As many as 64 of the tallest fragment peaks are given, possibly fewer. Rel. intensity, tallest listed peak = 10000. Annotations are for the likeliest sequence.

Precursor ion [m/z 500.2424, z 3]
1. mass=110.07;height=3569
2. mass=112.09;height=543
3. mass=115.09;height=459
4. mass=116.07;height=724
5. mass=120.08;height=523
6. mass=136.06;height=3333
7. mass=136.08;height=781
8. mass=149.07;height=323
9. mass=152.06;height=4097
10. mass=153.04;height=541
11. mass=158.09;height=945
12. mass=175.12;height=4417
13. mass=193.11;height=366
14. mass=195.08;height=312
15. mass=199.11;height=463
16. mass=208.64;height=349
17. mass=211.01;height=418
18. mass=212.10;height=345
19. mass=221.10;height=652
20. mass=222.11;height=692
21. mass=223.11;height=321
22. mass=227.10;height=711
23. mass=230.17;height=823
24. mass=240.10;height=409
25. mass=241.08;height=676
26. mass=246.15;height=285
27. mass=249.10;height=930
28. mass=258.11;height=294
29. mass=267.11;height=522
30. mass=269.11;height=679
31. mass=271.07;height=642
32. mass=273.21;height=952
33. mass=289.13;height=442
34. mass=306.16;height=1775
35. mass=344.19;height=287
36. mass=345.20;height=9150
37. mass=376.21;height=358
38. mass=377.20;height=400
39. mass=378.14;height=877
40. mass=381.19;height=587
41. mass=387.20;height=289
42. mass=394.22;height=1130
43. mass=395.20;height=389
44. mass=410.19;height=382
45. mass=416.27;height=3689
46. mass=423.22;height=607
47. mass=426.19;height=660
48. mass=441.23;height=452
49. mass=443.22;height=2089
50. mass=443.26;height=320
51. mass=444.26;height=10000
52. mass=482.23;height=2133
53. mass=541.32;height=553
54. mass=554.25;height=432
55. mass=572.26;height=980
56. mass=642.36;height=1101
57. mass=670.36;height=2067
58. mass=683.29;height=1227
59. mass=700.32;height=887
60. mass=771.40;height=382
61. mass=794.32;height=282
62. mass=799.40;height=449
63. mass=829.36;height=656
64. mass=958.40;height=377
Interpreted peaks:
175.12,y_1
306.16,y_2
443.22,y_3
222.11,y_3++
572.26,y_4
700.32,y_5
829.36,y_6
958.40,y_7
345.20,b_1
444.26,b_2
541.32,b_3
670.36,b_4
799.40,b_5
158.09,y_1-NH3
289.13,y_2-NH3
426.19,y_3-NH3
554.25,y_4-H2O
683.29,y_5-NH3
416.27,a_2
642.36,a_4
771.40,a_5
199.11,int(PE-CO)
227.10,int(PE)
240.10,int(EQ-H2O)
249.10,int(EH-H2O)
258.11,int(EQ)
267.11,int(EH)
269.11,int(HM)
110.07,H immonium
112.09,R-NH3 immonium
230.17,tag ion
Matches:
#1 (tmt)-DVPEEQEHMR: 99%
PTMs: a TMT 6/10/11-plex tag on the N-terminus
Elemental formula: C59[13C]4H100N17[15N]O22S
Monoisotopic mass: 1497.7085 Da
Error: -2.1 ppm
Matched intensity: 68%
Bond coverage: 9 of 9
Protein: 1-acyl-sn-glycerol-3-phosphate acyltransferase epsilon (AGPAT5, Q9NUQ2)
Organism: Homo sapiens
Measured neutral mass: 1497.705 Da
Order not fixed by the main ion series: none

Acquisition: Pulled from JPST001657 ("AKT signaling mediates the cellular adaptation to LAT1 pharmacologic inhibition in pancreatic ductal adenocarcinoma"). Sample from Homo sapiens. The sample: strain: MIA PaCa-2; material: cells. Proteolysis: trypsin. Acquired on Q Exactive.